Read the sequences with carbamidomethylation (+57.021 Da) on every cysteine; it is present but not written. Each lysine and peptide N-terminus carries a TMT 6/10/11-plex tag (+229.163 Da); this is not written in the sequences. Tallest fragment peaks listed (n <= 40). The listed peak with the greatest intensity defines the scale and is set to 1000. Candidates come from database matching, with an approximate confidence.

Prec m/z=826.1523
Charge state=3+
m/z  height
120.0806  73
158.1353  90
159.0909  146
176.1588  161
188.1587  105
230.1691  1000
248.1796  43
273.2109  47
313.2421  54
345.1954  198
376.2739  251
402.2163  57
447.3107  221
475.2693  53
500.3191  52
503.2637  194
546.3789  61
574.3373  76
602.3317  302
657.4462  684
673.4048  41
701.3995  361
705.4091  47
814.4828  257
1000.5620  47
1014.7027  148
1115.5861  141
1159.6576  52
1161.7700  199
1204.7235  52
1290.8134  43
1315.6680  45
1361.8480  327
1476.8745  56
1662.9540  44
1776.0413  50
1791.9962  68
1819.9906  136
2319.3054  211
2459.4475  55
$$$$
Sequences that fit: {"DGTVVLWDAEFKPIAK": "99%"}
PTMs: only the fixed ones
Calculated monoisotopic mass: 2475.4346 Da
Mass error: +0.2 ppm
Share of listed intensity explained: 84%
Cleavages seen: 14 of 15
From protein: Echinoderm microtubule-associated protein-like 6 (NEMVEDRAFT_v1g83511, A7RIZ6)
Location: 256-271
Protein's organism: Nematostella vectensis
Measured neutral mass: 2475.435 Da
Order taken from the database: P13-I14
What each peak is: imm F = 120.0806; imm W = 159.0909; cleaved tag = 230.1691; b1 = 345.1954; y1 = 376.2739; b2 = 402.2163; y2 = 447.3107; a3 = 475.2693; b3 = 503.2637; a4 = 574.3373; b4 = 602.3317; y4 = 657.4462; a5 = 673.4048; b5 = 701.3995; AEFK internal = 705.4091; b6 = 814.4828; b7 = 1000.5620; y5 = 1014.7027; b8 = 1115.5861; y6 = 1161.7700; y7 = 1290.8134; b10 = 1315.6680; y8 = 1361.8480; y9 = 1476.8745; y10 = 1662.9540; y11 = 1776.0413; a12 = 1791.9962; b12 = 1819.9906

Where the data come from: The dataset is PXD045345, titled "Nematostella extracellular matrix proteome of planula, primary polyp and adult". This one is from Nematostella vectensis. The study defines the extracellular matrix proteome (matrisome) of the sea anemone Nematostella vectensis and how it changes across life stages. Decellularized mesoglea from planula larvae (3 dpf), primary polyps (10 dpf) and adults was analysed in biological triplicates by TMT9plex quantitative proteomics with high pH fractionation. Experimental condition: material: decellularized mesoglea (extracellular matrix). Digestion of the proteins employed trypsin. The mass spectrometer used for acquisition was Q Exactive.